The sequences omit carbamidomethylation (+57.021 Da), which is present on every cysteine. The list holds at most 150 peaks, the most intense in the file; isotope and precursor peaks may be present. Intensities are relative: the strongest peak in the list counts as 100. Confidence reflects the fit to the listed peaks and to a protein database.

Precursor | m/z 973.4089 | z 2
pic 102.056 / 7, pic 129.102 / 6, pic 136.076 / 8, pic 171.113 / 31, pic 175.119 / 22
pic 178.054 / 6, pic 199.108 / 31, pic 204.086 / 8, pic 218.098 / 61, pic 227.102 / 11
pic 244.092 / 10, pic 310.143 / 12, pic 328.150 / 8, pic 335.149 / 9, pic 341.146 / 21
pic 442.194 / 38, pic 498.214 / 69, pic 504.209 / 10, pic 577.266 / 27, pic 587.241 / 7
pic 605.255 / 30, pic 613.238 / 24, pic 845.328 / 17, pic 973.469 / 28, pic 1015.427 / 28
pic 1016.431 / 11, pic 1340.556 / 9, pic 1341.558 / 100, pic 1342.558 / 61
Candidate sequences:
1. TPENYPNDGLTMN[+0.9840]YCR - 0.99
Mods: deamidation on N13
Molecular formula: C81H120N22O30S2
Calculated mass: 1944.7982 Da
Precursor error: +2.6 ppm
Bond coverage: 10 of 15
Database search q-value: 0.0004
Protein's organism: Homo sapiens
Interpreted peaks:
175.119,y(1)
335.149,y(2)
498.214,y(3)
613.238,y(4)
845.328,y(6)
1015.427,y(8)
1341.558,y(11)
199.108,b(2)
328.150,b(3)
442.194,b(4)
605.255,b(5)
310.143,b(3)-H2O
587.241,b(5)-H2O
171.113,a(2)
577.266,a(5)
227.102,PE internal
244.092,EN internal
341.146,PEN internal
504.209,PENY internal
102.056,E immonium
136.076,Y immonium
1016.431,y(8) 13C
1342.558,y(11) 13C

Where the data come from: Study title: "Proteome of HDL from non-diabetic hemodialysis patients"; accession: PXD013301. The sample was taken from Homo sapiens. Sample details: material: HDL from plasma; clinical group: hemodialysis, non-diabetic. Proteolytic enzyme: trypsin. MS used: Q Exactive.